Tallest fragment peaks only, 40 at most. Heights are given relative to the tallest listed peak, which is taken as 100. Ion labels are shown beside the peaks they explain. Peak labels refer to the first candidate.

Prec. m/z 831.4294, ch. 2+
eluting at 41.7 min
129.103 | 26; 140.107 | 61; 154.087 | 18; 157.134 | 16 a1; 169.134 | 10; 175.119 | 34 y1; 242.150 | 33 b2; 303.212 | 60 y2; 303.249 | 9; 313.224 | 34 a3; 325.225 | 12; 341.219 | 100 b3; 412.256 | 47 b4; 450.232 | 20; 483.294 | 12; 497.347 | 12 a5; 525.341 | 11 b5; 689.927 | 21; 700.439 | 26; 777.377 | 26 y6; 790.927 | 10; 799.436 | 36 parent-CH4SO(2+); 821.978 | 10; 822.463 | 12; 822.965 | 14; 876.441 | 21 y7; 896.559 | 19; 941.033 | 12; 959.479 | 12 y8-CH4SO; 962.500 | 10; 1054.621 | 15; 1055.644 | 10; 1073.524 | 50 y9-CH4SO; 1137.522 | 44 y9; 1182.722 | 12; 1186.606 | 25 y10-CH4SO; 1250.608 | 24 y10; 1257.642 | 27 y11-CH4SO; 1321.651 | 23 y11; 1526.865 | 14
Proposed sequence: K[+56.0262]GVAINM[+15.9949]VTEEDKR
ID confidence: fairly high
Other possibilities: none
Chemical formula: C69H120N20O25S
Calculated monoisotopic mass: 1660.8454 Da
Precursor error: -0.7 ppm
Intensity explained: 64%
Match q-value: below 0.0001
Source protein: Eukaryotic initiation factor 4A-I (EIF4A1, P60842)
Neutral mass: 1660.844 Da
Order not shown by the fragments: K1-G2, N6-M7, T9-D12

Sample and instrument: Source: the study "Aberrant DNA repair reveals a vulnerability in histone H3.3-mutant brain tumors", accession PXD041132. The sample analysed here came from Homo sapiens. Conditions of this sample: strain: U2OS; material: cells (histone gel bands from total extract). The protease here was trypsin. Setup: Q Exactive HF, HCD.